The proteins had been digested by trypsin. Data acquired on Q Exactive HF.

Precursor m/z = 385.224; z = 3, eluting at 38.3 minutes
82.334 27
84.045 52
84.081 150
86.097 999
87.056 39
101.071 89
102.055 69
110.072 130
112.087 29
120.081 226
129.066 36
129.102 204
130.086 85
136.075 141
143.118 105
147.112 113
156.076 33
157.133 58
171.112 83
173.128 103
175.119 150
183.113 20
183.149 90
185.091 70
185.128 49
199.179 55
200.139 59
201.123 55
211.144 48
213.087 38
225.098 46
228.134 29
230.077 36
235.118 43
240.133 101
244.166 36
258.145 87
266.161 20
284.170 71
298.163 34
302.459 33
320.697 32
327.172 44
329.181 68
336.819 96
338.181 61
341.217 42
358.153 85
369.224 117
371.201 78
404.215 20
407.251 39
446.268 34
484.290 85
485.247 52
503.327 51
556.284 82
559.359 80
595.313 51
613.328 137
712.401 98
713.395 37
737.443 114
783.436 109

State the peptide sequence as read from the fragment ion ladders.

At charge 3+, a precursor m/z of 385.224 gives a neutral mass of 1152.650 Da.

Beginning at water plus a proton (19.018), read the y ions from the C-terminus:
y1 147.112: +128.094 = K
y2 284.170: +137.058 = H
y3 371.201: +87.031 = S
y4 484.290: +113.089 = L/I
y5 613.328: +129.038 = E
y6 712.401: +99.073 = V
y7 783.436: +71.035 = A
From the last y ion to the intact peptide (MH+): 370.22 = a stretch of undetermined residues

The b ladder begins at 1.007 (a proton) and is read from the N-terminus:
b2 171.112: +170.105 = tentatively A + V, or G + L/I, order unknown
b3 258.145: +87.033 = S

Between the cleavages of b 258.145 and y 783.436, by the precursor mass: 113.08 = L/I

From these steps alone: (170.105 Da)SLAVELSHK. L stands for leucine or isoleucine, which have the same mass.

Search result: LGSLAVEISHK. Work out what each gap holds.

LG weighs 170.106, for the gap of 170.105.
Whole peptide: calculated 1152.650 Da, measured 1152.650.

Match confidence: 99%
Fragment annotation:
- 147.112: y1
- 284.170: y2
- 371.201: y3
- 484.290: y4
- 613.328: y5
- 712.401: y6
- 783.436: y7
- 171.112: b2
- 258.145: b3
- 129.102: y1-H2O
- 130.086: y1-NH3
- 266.161: y2-H2O
- 595.313: y5-H2O
- 298.163: y5-H2O^2
- 240.133: b3-H2O
- 143.118: a2
- 157.133: int. LA-CO
- 173.128: int. SL-CO
- 183.113: int. SL-H2O
- 185.128: int. LA
- 201.123: int. SL
- 225.098: int. SH
- 329.181: int. GSLA
- 338.181: int. ISH
- 84.045: immonium E-H2O
- 84.081: immonium K-NH3
- 86.097: immonium L/I
- 102.055: immonium E
- 110.072: immonium H